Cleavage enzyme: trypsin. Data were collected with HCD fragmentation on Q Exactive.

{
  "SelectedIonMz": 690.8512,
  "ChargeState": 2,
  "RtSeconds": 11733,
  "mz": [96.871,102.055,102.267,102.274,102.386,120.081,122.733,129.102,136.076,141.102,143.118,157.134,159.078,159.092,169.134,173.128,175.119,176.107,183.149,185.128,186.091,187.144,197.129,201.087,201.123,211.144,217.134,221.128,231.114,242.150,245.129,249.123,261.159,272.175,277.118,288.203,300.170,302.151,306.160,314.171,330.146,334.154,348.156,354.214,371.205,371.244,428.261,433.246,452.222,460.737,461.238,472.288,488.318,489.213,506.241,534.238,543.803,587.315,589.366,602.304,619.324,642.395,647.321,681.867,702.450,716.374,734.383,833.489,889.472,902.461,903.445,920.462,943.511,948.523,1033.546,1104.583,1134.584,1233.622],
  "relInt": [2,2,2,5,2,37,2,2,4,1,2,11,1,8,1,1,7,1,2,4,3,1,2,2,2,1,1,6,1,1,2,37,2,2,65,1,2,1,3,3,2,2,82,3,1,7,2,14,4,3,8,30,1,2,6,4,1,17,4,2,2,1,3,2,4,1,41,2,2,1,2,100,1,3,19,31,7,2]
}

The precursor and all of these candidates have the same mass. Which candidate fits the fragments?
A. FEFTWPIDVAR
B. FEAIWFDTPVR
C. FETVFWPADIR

Answer: B

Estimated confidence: near certain
Marked peaks: [(102.055, "imm E"), (120.081, "imm F"), (157.134, "int AI-CO"), (159.092, "imm W"), (169.134, "int PV-CO"), (175.119, "y1"), (185.128, "int AI"), (197.129, "int PV"), (201.087, "int EA"), (249.123, "a2"), (272.175, "int IW-CO"), (277.118, "b2"), (300.170, "int IW"), (306.160, "int WF-CO"), (314.171, "int EAI"), (330.146, "b3-H2O"), (334.154, "int WF"), (348.156, "b3"), (354.214, "y3-NH3"), (371.205, "int AIW"), (371.244, "y3"), (433.246, "a4"), (452.222, "y7-NH3^2"), (460.737, "y7^2"), (461.238, "b4"), (472.288, "y4"), (587.315, "y5"), (619.324, "a5"), (647.321, "b5"), (716.374, "y6-H2O"), (734.383, "y6"), (920.462, "y7"), (1033.546, "y8"), (1104.583, "y9"), (1233.622, "y10")]